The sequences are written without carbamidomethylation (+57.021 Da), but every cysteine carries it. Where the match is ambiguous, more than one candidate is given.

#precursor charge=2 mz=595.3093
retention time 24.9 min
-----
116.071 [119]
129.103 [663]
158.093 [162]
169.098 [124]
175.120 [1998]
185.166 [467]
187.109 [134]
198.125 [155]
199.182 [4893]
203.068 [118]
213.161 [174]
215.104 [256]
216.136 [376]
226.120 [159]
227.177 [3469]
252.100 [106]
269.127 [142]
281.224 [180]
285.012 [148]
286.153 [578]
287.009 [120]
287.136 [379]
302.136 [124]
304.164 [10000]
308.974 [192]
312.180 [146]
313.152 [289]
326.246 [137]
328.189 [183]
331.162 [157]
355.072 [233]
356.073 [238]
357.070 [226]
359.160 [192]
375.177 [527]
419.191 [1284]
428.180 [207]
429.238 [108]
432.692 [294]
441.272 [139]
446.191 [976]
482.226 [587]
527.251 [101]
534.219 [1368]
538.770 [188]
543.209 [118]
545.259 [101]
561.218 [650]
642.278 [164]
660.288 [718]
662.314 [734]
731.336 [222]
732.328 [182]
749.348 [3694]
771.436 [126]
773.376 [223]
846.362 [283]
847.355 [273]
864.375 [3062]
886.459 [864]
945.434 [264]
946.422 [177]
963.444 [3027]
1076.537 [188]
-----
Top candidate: LLVDSKDDER
ID confidence: 99%
Formula: C49H84N14O20
Matched intensity: 89%
Bonds covered: 9 of 9
Neutral mass: 1188.604 Da
Fragment matches: y1-NH3 158.093 | y1 175.120 | internal LV-CO 185.166 | internal VD-CO 187.109 | internal SK-H2O 198.125 | a2 199.182 | internal DS 203.068 | internal LV 213.161 | internal VD 215.104 | internal SK 216.136 | b2 227.177 | y2-H2O 286.153 | y2-NH3 287.136 | internal VDS 302.136 | y2 304.164 | internal DSK-H2O 313.152 | b3 326.246 | internal LVD 328.189 | internal DSK 331.162 | internal KDD 359.160 | y6²⁺ 375.177 | y3 419.191 | y7²⁺ 432.692 | b4 441.272 | internal DSKD 446.191 | y8²⁺ 482.226 | y4 534.219 | y9²⁺ 538.770 | y5 662.314 | y6-H2O 731.336 | y6 749.348 | b7 771.436 | y7-H2O 846.362 | y7-NH3 847.355 | y7 864.375 | b8 886.459 | y8-H2O 945.434 | y8-NH3 946.422 | y8 963.444 | y9 1076.537

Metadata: Sample from Homo sapiens. Cleaved with trypsin. The fragments were produced by HCD.